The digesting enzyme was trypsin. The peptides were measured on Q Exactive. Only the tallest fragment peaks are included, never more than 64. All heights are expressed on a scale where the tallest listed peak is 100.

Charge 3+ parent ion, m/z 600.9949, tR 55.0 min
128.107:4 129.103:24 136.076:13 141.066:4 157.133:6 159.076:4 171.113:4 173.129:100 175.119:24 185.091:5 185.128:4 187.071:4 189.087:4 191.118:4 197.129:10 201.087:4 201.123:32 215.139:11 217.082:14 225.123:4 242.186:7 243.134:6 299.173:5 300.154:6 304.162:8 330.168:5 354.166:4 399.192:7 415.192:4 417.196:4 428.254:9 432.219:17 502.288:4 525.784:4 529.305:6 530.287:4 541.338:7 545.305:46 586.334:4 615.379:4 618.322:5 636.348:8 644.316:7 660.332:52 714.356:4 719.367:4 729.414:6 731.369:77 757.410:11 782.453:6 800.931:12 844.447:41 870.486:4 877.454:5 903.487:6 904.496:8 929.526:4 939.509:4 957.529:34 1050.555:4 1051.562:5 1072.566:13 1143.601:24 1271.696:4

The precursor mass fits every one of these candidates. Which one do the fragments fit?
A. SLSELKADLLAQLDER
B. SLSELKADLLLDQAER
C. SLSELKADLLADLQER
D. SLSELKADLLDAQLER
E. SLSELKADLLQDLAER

Pick C, SLSELKADLLADLQER.

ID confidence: almost certain
Marked peaks: 173.129 = a2, 731.369 = y6, 660.332 = y5, 545.305 = y4, 844.447 = b8, 957.529 = b9, 201.123 = b2, 1143.601 = y10, 175.119 = y1, 432.219 = y3, 217.082 = int(SE), 1072.566 = y9, 800.931 = y14(2+), 757.410 = y13(2+), 215.139 = int(EL-CO), 428.254 = int(LKAD), 304.162 = y2, 636.348 = y11(2+), 399.192 = b4-H2O, 242.186 = int(LK), 729.414 = b7, 300.154 = int(ADL), 157.133 = int(LA-CO), 243.134 = int(EL), 330.168 = int(LSE), 415.192 = y3-NH3, 939.509 = b9-H2O, 159.076 = int(AD-CO), 187.071 = int(AD), 185.128 = int(LA), 502.288 = a5, 189.087 = int(SE-CO), 530.287 = b5, 417.196 = b4, 929.526 = a9, 1271.696 = y11, 225.123 = int(EL-H2O)